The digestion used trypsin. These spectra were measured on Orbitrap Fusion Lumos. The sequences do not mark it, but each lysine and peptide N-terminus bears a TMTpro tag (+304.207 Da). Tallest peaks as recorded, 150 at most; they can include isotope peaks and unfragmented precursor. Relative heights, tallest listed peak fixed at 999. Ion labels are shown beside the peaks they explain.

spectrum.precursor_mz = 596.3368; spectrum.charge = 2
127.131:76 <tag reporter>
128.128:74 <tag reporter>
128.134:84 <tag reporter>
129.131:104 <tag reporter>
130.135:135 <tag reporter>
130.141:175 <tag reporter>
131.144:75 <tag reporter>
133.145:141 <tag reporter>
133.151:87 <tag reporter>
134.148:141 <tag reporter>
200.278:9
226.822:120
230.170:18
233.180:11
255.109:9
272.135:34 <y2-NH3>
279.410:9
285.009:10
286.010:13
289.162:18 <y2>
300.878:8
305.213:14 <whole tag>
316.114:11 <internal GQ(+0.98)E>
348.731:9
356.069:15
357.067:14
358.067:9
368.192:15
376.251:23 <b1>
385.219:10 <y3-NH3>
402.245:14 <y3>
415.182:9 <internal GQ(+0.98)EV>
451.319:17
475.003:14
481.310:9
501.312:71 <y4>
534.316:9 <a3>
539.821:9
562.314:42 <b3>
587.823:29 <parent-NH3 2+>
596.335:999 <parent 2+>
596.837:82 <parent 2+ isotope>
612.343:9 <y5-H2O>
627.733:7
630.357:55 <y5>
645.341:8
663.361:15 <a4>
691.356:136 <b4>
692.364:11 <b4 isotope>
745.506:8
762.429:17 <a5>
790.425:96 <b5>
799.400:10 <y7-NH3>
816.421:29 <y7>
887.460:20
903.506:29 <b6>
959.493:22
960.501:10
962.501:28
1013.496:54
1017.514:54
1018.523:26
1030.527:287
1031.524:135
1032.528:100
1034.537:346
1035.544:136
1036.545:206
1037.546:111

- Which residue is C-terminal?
  R = arginine.

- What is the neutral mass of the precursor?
  By the relation M = (m/z − 1.00728) × 2, M is 1190.659 Da.

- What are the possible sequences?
  AGQ(+0.98)EVLNR
Confidence: almost certain, 98%

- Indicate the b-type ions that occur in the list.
  b1, b3, b4, b5 and b6.

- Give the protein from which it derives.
  Large ribosomal subunit protein bL34 (rpmH, A0A150WQE0), residues 26 to 33.

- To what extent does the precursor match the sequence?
  The m/z calculates to 596.3363, so the error is +0.9 ppm.